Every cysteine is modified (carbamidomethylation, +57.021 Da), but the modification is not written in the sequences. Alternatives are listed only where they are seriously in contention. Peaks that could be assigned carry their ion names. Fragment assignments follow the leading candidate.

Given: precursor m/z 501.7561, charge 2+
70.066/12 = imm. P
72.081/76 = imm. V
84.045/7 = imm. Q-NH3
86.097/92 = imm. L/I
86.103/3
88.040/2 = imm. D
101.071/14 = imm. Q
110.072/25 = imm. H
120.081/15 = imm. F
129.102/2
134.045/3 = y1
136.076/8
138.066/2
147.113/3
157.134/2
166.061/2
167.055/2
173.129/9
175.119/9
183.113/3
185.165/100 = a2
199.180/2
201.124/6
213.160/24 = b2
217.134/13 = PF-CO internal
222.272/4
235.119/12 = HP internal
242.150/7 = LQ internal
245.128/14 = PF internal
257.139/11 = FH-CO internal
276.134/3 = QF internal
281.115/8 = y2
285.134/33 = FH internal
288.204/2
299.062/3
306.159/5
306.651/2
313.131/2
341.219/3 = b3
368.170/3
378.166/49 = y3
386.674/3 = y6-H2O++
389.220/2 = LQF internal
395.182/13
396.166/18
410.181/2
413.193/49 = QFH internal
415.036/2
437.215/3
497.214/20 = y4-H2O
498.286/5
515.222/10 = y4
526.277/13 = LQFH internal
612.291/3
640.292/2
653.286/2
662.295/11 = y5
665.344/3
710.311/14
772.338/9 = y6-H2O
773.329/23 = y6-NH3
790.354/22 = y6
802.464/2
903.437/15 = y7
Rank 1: VLQFHPFD
Probability correct: 0.99
Share of listed intensity explained: 83%
Cleavages seen: 7 of 7
Protein's organism: Sordaria macrospora

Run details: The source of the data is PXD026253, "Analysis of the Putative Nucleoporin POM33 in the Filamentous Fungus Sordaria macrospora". The material is from Sordaria macrospora. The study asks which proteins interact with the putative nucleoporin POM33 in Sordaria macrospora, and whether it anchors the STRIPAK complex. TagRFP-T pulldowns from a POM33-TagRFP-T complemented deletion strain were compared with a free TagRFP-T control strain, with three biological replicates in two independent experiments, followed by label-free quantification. Digestion was done with trypsin. Mass spectrometer used: Q Exactive HF. The peak lists were processed by MaxQuant, which moves fragments of known charge to their 1+ m/z.